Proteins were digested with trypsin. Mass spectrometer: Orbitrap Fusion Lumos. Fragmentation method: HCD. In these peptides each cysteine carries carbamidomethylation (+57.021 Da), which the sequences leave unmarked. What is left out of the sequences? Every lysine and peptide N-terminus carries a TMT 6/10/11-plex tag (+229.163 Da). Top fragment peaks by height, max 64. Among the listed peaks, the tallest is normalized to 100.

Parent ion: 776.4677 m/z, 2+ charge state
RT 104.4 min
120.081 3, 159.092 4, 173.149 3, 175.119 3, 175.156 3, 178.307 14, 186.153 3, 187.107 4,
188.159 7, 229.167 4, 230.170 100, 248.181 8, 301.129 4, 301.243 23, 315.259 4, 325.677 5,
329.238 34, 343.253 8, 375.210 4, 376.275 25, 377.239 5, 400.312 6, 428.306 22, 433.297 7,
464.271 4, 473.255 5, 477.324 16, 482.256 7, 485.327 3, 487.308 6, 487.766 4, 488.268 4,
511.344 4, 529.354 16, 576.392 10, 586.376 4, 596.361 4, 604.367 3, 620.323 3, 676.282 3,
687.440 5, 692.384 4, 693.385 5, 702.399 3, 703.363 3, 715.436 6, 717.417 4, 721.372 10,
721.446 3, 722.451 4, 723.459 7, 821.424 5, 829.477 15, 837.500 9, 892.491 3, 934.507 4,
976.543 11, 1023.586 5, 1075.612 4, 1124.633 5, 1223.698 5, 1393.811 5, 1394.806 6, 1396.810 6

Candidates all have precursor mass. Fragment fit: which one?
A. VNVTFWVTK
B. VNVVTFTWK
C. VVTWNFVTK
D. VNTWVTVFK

C (VVTWNFVTK). Matched b and y ions by option: 7 for A, 3 for B, 15 for C and 5 for D.

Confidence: 99%
Annotation: 376.28 -> y1+, 477.32 -> y2+, 576.39 -> y3+, 723.46 -> y4+, 837.50 -> y5+, 1023.59 -> y6+, 1124.63 -> y7+, 1223.70 -> y8+, 329.24 -> b1+, 428.31 -> b2+, 529.35 -> b3+, 715.44 -> b4+, 829.48 -> b5+, 976.54 -> b6+, 1075.61 -> b7+, 511.34 -> b3-H2O+, 301.24 -> a1+, 400.31 -> a2+, 687.44 -> a4+, 301.13 -> internal WN, 120.08 -> Imm-F, 159.09 -> Imm-W, 230.17 -> whole tag